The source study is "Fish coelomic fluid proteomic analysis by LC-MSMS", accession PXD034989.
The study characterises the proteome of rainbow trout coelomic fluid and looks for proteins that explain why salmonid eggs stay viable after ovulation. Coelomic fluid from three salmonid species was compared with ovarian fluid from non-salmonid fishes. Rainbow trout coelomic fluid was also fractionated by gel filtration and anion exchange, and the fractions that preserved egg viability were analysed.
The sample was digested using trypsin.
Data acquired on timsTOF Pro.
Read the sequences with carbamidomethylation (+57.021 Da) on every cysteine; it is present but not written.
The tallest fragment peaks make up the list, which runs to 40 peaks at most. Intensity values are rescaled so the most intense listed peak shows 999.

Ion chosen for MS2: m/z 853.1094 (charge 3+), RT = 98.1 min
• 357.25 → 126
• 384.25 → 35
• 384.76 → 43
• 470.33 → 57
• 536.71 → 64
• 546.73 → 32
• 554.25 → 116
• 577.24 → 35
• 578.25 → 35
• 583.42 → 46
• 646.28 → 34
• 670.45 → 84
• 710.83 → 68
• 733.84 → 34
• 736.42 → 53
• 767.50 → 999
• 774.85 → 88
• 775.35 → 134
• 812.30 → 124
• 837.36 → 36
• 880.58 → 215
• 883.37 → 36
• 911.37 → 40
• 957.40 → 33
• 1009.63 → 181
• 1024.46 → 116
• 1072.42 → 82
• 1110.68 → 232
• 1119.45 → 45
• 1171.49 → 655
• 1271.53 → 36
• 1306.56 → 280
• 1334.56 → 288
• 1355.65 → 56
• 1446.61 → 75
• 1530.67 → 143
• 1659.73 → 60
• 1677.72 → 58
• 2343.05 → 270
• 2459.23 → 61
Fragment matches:
y3	357.25
y7²⁺	384.25
y4	470.33
b10-H2O²⁺	577.24
y5	583.42
y6	670.45
y7	767.50
b13²⁺	774.85
b13²⁺ isotope	775.35
b7	812.30
y8	880.58
b8	911.37
y9	1009.63
b9	1024.46
y10	1110.68
b10	1171.49
a11	1306.56
b11	1334.56
b13-H2O	1530.67
b14-H2O	1659.73
b14	1677.72
Best candidate: VDTEDDHVLM(+15.99)YLTELPSLLPLK
ID confidence: 0.99
Could also be: n/a
Modifications: oxidation on M10
Share of listed intensity explained: 77%
Cleavages seen: 13 of 21
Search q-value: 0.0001
Measured neutral mass: 2556.306 Da
Residues the ladder does not order: V1-H7, P20-K22